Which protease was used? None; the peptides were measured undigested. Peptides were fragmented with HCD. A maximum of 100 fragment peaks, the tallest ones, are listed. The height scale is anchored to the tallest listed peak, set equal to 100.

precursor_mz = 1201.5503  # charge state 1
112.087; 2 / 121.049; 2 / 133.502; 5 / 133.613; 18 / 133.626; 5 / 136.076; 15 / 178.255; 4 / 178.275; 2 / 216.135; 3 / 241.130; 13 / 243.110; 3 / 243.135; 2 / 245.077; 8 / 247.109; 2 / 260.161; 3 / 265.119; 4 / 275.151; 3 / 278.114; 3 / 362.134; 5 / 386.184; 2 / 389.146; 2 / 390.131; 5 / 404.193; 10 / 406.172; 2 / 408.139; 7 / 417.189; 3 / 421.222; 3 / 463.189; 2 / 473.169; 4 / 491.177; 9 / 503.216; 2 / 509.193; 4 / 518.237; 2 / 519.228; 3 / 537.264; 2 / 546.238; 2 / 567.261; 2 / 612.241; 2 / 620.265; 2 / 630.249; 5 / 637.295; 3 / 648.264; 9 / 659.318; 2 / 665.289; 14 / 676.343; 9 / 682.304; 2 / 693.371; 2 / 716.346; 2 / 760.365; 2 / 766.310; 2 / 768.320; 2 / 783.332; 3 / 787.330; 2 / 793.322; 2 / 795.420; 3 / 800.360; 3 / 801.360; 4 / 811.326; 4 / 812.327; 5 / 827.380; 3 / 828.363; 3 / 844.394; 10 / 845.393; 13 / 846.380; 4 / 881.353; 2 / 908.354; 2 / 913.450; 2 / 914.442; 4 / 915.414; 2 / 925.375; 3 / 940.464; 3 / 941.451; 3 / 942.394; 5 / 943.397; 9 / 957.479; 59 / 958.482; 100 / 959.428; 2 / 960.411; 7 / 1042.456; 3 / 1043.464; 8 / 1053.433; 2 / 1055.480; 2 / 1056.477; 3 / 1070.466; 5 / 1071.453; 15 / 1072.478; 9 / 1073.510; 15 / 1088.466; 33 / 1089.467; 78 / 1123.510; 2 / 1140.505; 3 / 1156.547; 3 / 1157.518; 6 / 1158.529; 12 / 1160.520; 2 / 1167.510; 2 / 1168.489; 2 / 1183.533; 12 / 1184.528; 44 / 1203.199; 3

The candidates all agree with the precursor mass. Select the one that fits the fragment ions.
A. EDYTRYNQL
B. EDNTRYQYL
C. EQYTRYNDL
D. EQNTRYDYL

A, sequence EDYTRYNQL. Series b and y, matched ions: 11 for A, 3 for B, 1 for C and 1 for D.

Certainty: 0.99
Matched peaks:
ion	m/z
y_7	957.479
p-NH3	1184.528
imm Y	136.076
b_5	665.289
p-H2O	1183.533
b_5-NH3	648.264
y_5-NH3	676.343
b_4-H2O	491.177
b_2	245.077
b_3	408.139
b_7	942.394
b_8	1070.466
b_4	509.193
b_6-NH3	811.326
y_2	260.161
a_5	637.295
a_6	800.360
y_7-NH3	940.464
b_6	828.363
a_8	1042.456
b_7-NH3	925.375
internal-YTR	421.222
imm R-NH3	112.087
b_8-NH3	1053.433
y_5	693.371
internal-YNQ	406.172
y_8-NH3	1055.480
y_4	537.264